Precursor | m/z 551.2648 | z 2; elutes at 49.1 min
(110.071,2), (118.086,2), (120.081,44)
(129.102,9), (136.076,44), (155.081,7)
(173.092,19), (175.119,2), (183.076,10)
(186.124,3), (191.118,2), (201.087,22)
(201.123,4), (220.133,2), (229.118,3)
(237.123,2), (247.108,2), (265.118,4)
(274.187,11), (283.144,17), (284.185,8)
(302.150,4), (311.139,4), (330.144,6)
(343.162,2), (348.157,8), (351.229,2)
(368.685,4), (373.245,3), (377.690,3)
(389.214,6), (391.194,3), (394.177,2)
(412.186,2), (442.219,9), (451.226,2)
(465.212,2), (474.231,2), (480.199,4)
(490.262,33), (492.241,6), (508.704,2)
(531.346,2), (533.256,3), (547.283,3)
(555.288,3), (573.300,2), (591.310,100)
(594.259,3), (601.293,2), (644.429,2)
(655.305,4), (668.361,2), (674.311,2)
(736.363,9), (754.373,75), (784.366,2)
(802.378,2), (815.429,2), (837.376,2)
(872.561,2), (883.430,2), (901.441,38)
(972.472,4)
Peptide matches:
1. EAFYTTDRV 99%
PTMs: none
Calculated mass: 1100.5138 Da
Intensity explained: 83%
Residues whose order the peaks leave open: none
Ion assignments:
| m/z | ion |
|---|---|
| 118.086 | y1 |
| 120.081 | Imm-F |
| 136.076 | Imm-Y |
| 173.092 | a2 |
| 183.076 | b2-18 |
| 201.087 | b2 |
| 237.123 | y4-17^2 |
| 247.108 | internal-YT-18 |
| 265.118 | internal-YT |
| 274.187 | y2 |
| 283.144 | internal-FY-28 |
| 311.139 | internal-FY |
| 330.144 | b3-18 |
| 348.157 | b3 |
| 368.685 | y6-18^2 |
| 377.690 | y6^2 |
| 389.214 | y3 |
| 394.177 | internal-FYT-18 |
| 412.186 | internal-FYT |
| 442.219 | y7-18^2 |
| 451.226 | y7^2 |
| 474.231 | internal-TTDR |
| 490.262 | y4 |
| 573.300 | y5-18 |
| 591.310 | y5 |
| 594.259 | b5-18 |
| 736.363 | y6-18 |
| 754.373 | y6 |
| 883.430 | y7-18 |
| 901.441 | y7 |
| 972.472 | y8 |

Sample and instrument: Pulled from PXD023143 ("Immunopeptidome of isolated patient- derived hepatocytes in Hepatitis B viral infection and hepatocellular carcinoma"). Sample species: Homo sapiens. Sample details: extract: HLA-I bound peptides (immunoprecipitation). Which protease was used? None; the peptides were measured undigested. Instrument and fragmentation method: Orbitrap Fusion Lumos, HCD.